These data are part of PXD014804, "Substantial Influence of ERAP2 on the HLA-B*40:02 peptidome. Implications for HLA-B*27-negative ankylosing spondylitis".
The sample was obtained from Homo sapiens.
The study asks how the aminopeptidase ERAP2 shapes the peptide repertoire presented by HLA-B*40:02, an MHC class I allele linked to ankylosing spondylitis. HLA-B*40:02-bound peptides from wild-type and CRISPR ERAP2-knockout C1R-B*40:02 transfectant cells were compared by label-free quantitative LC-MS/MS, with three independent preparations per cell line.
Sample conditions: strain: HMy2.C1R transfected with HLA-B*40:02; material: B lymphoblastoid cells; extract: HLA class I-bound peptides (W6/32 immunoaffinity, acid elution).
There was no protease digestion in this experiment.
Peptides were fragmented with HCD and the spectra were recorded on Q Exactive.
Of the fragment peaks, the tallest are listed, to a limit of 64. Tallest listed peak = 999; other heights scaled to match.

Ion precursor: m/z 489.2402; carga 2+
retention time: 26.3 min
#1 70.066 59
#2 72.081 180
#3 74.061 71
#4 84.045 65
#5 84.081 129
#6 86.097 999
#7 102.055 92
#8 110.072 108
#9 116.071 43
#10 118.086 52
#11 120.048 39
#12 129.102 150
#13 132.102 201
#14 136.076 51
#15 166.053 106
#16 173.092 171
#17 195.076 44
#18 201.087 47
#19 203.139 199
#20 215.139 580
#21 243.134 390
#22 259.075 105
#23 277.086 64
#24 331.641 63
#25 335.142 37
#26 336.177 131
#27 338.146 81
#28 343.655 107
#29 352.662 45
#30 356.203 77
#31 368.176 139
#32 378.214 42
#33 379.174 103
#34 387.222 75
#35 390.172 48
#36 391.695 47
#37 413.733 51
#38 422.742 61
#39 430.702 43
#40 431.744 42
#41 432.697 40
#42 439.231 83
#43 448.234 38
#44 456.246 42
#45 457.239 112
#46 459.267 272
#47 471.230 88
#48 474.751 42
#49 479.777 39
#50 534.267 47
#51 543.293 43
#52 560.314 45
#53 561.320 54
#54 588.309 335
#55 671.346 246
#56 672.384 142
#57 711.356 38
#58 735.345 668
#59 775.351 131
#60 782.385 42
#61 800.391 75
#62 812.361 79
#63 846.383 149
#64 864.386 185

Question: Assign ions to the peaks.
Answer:
86.097: imm. L/I
735.345: y6
215.139: a2
243.134: b2
588.309: y5
459.267: y4
671.346: y6-64
864.386: y7
72.081: imm. V
846.383: y7-18
368.176: y6(2+)
336.177: y6-64(2+)
457.239: parent-64(2+)
259.075: int. EM(ox)-18
102.055: imm. E
471.230: int. EGRQ
800.391: y7-64
84.045: imm. E-18
277.086: int. EM(ox)
118.086: y1
390.172: b3
430.702: b7(2+)
432.697: y7(2+)

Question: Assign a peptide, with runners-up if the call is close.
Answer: LEM(ox)EGRQV
How sure: 99%